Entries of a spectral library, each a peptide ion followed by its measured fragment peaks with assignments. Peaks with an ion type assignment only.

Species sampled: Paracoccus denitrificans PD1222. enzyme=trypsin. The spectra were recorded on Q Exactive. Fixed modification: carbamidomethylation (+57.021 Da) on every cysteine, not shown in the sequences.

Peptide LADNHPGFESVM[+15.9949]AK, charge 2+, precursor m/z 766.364
110.072   33 (imm(H))
120.081   16 (imm(F))
129.103   40 (y1-H2O)
130.087   19 (y1-NH3)
147.113   36 (y1)
157.134   9 (a2)
200.141   4 (y2-H2O)
218.150   33 (y2)
219.081   5 (internal M[+15.9949]A)
252.110   8 (internal NH)
301.188   16 (y3-CH4SO)
347.176   5 (y3-H2O)
365.185   24 (y3)
414.199   15 (b4)
438.174   6 (internal ADNH)
523.264   74 (a5)
551.257   70 (b5)
709.825   8 (y13++)
734.367   46 (p-CH4SO++)
757.851   7 (p-NH3++)
884.411   5 (y8)
917.474   73 (y9-CH4SO)
963.462   6 (y9-H2O)
981.469   100 (y9)
1050.466   6 (b10-H2O)
1167.539   17 (b11)
Est. probability: 0.99

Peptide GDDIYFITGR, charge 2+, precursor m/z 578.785
86.097   84 (imm(L/I))
88.040   3 (imm(D))
112.087   3 (imm(R-NH3))
120.081   14 (imm(F))
136.076   16 (imm(Y))
145.061   6 (a2)
158.093   5 (y1-NH3)
159.077   2 (internal TG)
173.056   26 (b2)
175.119   15 (y1)
201.124   23 (internal DI-CO)
229.118   4 (internal DI)
231.062   4 (internal DD)
232.141   9 (y2)
261.160   3 (internal FI)
270.073   6 (b3-H2O)
283.145   6 (internal YF-CO)
288.083   70 (b3)
311.139   7 (internal YF)
316.162   7 (y3-NH3)
333.188   21 (y3)
373.172   20 (a4)
383.156   1 (b4-H2O)
401.168   7 (b4)
424.224   1 (internal IYF)
429.244   3 (y4-NH3)
446.273   30 (y4)
593.341   69 (y5)
739.377   2 (y6-NH3)
756.405   100 (y6)
869.485   8 (y7)
984.516   5 (y8)
Est. probability: 0.99

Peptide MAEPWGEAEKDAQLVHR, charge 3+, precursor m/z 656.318
159.092   24 (imm(W))
175.090   76 (a2)
175.119   30 (y1)
187.072   7 (internal GE)
201.087   22 (internal AE)
203.085   86 (b2)
256.145   22 (internal PW-CO)
284.141   19 (internal PW)
312.179   19 (y2)
332.128   26 (b3)
373.152   7 (internal WGE)
411.246   23 (y3)
470.204   11 (internal EPWG)
524.333   16 (y4)
541.241   7 (internal PWGEA)
545.946   25 (y14+++)
546.283   31 (y14+++ iso1)
583.819   12 (y10++)
648.338   8 (y11++)
652.389   11 (y5)
676.850   53 (y12++)
723.427   20 (y6)
769.888   34 (y13++)
809.904   7 (y14-NH3++)
818.416   100 (y14++)
838.449   30 (y7)
873.933   22 (y15-H2O++)
882.935   11 (y15++)
918.456   18 (y16++)
966.553   15 (y8)
1095.587   10 (y9)
1166.628   13 (y10)
1352.699   14 (y12)
Est. probability: 0.99